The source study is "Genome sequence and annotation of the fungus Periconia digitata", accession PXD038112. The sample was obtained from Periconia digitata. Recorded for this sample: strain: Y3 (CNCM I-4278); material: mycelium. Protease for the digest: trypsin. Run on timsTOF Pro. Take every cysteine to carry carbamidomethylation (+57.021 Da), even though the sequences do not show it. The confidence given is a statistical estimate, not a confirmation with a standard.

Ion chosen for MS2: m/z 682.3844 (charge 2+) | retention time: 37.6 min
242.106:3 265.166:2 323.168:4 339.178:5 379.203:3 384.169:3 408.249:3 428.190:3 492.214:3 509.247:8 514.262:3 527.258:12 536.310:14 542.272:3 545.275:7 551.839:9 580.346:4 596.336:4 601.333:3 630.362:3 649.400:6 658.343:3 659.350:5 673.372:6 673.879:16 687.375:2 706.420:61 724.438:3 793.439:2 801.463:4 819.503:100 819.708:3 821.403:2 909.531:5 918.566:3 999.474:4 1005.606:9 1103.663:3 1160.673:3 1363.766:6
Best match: GFGPSVLGIVVYR
Certainty: secure
Other possibilities: none close
Modifications: none
Elemental formula: C65H102N16O16
Error: -8.6 ppm
Bonds covered: 8 of 12
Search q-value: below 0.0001
Species: Periconia digitata
Fragment ions: {"b5-H2O": 428.190, "b6-H2O": 527.258, "y4": 536.310, "b6": 545.275, "y10 2+": 551.839, "y11 2+": 580.346, "a7": 630.362, "y5": 649.400, "b7": 658.343, "p-H2O 2+": 673.372, "p-NH3 2+": 673.879, "y6": 706.420, "y7": 819.503, "b10-H2O": 909.531, "y8": 918.566, "y9": 1005.606, "p": 1363.766}